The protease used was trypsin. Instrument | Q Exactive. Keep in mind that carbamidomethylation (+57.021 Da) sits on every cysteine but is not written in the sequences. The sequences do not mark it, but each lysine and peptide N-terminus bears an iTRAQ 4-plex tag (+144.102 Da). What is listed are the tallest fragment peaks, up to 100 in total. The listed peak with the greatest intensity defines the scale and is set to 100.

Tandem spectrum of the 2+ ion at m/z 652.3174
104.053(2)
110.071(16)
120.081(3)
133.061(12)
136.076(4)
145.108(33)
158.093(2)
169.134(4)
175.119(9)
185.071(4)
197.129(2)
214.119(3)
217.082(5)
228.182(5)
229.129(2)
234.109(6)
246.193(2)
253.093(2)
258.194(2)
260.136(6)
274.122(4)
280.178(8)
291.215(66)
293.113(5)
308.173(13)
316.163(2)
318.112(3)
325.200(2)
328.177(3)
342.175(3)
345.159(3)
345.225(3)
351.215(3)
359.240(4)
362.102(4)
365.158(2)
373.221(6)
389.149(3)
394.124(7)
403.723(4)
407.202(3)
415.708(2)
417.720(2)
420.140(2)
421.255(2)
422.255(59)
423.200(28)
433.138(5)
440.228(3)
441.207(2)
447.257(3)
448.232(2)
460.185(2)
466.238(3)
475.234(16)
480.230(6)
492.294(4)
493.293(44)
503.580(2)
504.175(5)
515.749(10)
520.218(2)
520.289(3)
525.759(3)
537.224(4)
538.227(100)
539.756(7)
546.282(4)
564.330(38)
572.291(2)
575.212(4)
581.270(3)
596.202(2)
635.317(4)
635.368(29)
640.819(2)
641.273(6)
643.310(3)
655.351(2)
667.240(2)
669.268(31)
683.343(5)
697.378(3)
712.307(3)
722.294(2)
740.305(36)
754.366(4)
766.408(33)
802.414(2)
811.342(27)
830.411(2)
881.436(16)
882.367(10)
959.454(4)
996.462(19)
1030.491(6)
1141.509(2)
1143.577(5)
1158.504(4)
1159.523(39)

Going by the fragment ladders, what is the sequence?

Neutral mass 1302.620 Da (precursor m/z 652.3174, 2+).

In the y series, reading runs from the C-terminus and begins at water plus a proton (19.018):
y1 291.215: +272.197 = K(+144.10)
y2 422.255: +131.040 = M
y3 493.293: +71.038 = A
y4 564.330: +71.037 = A
y5 635.368: +71.038 = A
y6 766.408: +131.040 = M
y7 881.436: +115.028 = D
y8 996.462: +115.026 = D
From the end of the y ladder to the whole peptide (MH+): 307.17 = Y with the terminal +144.10

The b series is read from the N-terminus and starts from a proton (1.007):
b1 308.173: +307.166 = Y with the terminal +144.10
b2 423.200: +115.027 = D
b3 538.227: +115.027 = D
b4 669.268: +131.041 = M
b5 740.305: +71.037 = A
b6 811.342: +71.037 = A
Gap between the last b ion and the whole peptide (MH+, less water): 474.27 = a gap of unknown composition

So the match is YDDMAAAMK, and its mass works out to 1302.619 Da.

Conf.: almost certain, 99%
Assigned peaks: 291.215 y1 | 422.255 y2 | 493.293 y3 | 564.330 y4 | 635.368 y5 | 766.408 y6 | 881.436 y7 | 996.462 y8 | 308.173 b1 | 423.200 b2 | 538.227 b3 | 669.268 b4 | 740.305 b5 | 811.342 b6 | 520.218 b3-H2O | 722.294 b5-H2O | 280.178 a1 | 641.273 a4 | 712.307 a5 | 643.310 p-H2O 2+ | 214.119 AAA internal | 274.122 MAA internal | 318.112 DMA internal | 345.159 MAAA internal | 362.102 DDM internal | 389.149 DMAA internal | 433.138 DDMA internal | 104.053 imm(M) | 136.076 imm(Y) | 145.108 cleaved tag